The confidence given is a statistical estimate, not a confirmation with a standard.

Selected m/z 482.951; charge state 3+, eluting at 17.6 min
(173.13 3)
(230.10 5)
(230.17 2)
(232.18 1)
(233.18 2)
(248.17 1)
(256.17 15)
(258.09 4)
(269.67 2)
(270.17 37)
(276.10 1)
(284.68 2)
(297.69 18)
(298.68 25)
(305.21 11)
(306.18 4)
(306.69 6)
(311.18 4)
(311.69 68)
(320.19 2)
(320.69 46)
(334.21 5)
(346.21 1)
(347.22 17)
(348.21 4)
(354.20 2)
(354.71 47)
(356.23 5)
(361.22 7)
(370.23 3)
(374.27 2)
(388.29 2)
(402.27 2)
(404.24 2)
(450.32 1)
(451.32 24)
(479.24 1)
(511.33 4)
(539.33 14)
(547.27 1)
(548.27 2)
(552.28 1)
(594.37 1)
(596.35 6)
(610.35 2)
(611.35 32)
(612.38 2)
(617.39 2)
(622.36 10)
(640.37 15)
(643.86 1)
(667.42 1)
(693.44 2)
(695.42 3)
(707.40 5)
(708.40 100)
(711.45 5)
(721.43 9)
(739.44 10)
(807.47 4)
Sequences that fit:
- [TMTpro]-PHTVPC[Carbamidomethyl]K[TMTpro]	almost certain
Modifications: a TMTpro tag on the N-terminus, carbamidomethylation on C6 and a TMTpro tag on K7 | Theoretical neutral mass: 1445.8310 Da | Intensity explained: 75% | Backbone bonds with an ion: 6 of 6 | Neutral mass: 1445.831 Da
What each peak is:
- int(PC[Carbamidomethyl]-CO), 230.10
- int(PC[Carbamidomethyl]), 258.09
- b2²⁺, 270.17
- intact tag, 305.21
- y2²⁺, 306.18
- b3-H2O²⁺, 311.69
- b3²⁺, 320.69
- y3²⁺, 354.71
- b4-H2O²⁺, 361.22
- b4²⁺, 370.23
- a1, 374.27
- b1, 402.27
- y4²⁺, 404.24
- y1, 451.32
- a2, 511.33
- b2, 539.33
- y2, 611.35
- a3, 612.38
- b3-H2O, 622.36
- b3, 640.37
- y3, 708.40
- a4, 711.45
- b4-H2O, 721.43
- b4, 739.44
- y4, 807.47

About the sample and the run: The biological source of the sample is Mus musculus. Recorded for this sample: extract: streptavidin-enriched biotinylated proteins; fraction: fraction 8. Digestion of the proteins employed trypsin. Fragment ions were generated by HCD.